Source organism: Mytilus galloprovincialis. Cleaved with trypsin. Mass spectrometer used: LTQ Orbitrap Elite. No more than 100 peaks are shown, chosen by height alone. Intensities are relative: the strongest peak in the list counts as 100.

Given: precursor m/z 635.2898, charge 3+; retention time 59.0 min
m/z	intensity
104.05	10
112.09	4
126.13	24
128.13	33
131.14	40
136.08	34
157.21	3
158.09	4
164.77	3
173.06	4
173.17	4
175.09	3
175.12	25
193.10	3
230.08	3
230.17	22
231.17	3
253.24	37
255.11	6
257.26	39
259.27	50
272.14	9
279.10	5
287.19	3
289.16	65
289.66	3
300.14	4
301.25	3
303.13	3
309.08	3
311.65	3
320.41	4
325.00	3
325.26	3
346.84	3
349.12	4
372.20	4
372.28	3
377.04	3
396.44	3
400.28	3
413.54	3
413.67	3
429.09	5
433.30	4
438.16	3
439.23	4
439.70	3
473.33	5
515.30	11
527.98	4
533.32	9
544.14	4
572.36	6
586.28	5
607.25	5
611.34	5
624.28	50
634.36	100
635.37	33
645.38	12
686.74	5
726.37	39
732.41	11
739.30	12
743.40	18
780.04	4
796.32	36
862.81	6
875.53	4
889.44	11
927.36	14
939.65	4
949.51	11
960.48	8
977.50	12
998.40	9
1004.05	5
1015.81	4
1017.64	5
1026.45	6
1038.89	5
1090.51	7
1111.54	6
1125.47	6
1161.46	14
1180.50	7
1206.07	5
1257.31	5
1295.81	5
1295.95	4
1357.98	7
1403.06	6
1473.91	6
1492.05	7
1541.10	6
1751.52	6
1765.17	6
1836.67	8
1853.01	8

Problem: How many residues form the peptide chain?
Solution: It contains 15 residues.

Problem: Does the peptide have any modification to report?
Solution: Yes, the following: a TMT 6/10/11-plex tag on the N-terminus and deamidation on N10.

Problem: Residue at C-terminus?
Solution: The residue is arginine (R).

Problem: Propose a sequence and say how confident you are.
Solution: [TMT6plex]-GRGQDYAMGN[Deamidated]GYDNR
Chance of being right: 99%

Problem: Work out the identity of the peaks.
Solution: 175.12 = y1, 289.16 = y2, 624.28 = y5, 739.30 = y6, 796.32 = y7, 927.36 = y8, 998.40 = y9, 1161.46 = y10, 287.19 = b1, 743.40 = b5, 372.20 = b5++, 977.50 = b7, 158.09 = y1-NH3, 272.14 = y2-NH3, 607.25 = y5-NH3, 611.34 = b4-NH3, 726.37 = b5-NH3, 889.44 = b6-NH3, 960.48 = b7-NH3, 949.51 = a7, 173.06 = GN[Deamidated] internal, 230.08 = DN internal, 279.10 = DY internal, 104.05 = imm(M), 112.09 = imm(R-NH3), 136.08 = imm(Y), 230.17 = cleaved tag, 126.13 = tag reporter, 128.13 = tag reporter, 131.14 = tag reporter, 231.17 = cleaved tag isotope

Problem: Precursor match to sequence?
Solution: Theoretical m/z 635.2900; mass error -0.3 ppm.

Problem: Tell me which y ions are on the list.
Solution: y1, y2, y5, y6, y7, y8, y9 and y10.

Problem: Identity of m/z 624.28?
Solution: The signal at m/z 624.28 is annotated y5: the last 5 residues (GYDNR), charge 1+.